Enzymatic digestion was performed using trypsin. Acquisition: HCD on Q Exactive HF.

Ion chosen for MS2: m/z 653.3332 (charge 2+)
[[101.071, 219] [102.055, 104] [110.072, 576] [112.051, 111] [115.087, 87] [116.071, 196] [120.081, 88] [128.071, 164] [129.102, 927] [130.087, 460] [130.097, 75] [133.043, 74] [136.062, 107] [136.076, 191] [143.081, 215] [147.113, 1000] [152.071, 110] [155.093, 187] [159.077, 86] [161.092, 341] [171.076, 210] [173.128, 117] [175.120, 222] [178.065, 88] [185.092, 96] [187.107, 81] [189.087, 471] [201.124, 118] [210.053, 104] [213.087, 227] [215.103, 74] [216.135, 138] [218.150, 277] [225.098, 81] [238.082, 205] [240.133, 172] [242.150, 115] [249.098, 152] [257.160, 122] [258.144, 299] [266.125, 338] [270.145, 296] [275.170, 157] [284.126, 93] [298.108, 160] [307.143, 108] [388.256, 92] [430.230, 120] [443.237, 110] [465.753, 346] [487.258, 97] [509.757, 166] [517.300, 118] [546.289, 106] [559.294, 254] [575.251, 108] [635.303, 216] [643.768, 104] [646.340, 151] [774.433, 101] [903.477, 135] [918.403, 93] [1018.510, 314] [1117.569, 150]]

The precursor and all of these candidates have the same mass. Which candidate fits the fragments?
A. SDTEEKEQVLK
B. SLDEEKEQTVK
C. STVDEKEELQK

The peptide is STVDEKEELQK (C).

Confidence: 99%
Annotated peaks: 101.071 immonium Q; 102.055 immonium E; 129.102 y1-H2O; 130.087 y1-NH3; 147.113 y1; 161.092 a2; 171.076 b2-H2O; 189.087 b2; 257.160 y2-H2O; 258.144 y2-NH3; 270.145 b3-H2O; 275.170 y2; 388.256 y3; 443.237 y7-H2O^2+; 509.757 y8^2+; 517.300 y4; 559.294 y9^2+; 646.340 y5; 774.433 y6; 903.477 y7; 918.403 b8; 1018.510 y8; 1117.569 y9